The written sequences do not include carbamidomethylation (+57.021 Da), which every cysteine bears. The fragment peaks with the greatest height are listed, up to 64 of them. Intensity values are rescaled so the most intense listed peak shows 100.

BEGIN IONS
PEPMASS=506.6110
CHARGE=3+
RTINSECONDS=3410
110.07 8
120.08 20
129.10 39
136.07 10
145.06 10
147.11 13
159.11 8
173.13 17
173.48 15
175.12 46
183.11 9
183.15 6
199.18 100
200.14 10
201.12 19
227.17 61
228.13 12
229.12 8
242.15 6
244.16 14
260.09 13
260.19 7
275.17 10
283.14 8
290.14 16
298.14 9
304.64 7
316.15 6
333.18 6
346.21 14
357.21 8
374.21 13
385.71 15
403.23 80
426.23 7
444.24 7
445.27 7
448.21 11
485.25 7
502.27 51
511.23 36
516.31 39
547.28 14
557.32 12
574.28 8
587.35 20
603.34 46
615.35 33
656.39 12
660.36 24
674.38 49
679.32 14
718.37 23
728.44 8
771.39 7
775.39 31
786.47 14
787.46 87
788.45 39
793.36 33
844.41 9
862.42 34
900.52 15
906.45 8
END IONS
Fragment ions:
ion	m/z
y3	403.23
y1	175.12
y5	603.34
y4	516.31
y8	862.42
y7	775.39
y6	718.37
y2	290.14
SGD internal	260.09
b5	557.32
b6	656.39
y8-H2O	844.41
DLS-H2O internal	298.14
b3	357.21
KDLS internal	444.24
DLS internal	316.15
Proposed peptide: LKDLSVSGDSLLDR
Match confidence: firm, 98%
Molecular formula: C64H112N18O24; Monoisotopic mass: 1516.8097 Da; Cleavages seen: 10 of 13; Neutral mass: 1516.811 Da; Order not shown by the fragments: L1-D3, L4-S5
Probably co-isolated: LLLSAAVAAGK (2+, m/z 507.32): y1 147.11, b2 227.17, y3 275.17, y4 346.21, y5 445.27, y8 674.38, y9 787.46

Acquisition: Organism(s): Labeo rohita. Experimental condition: material: intestine tissue; treatment: vehicle (PBS injection); time: 48 hours post infection. Enzyme: trypsin. Data were collected with HCD fragmentation on Orbitrap Fusion.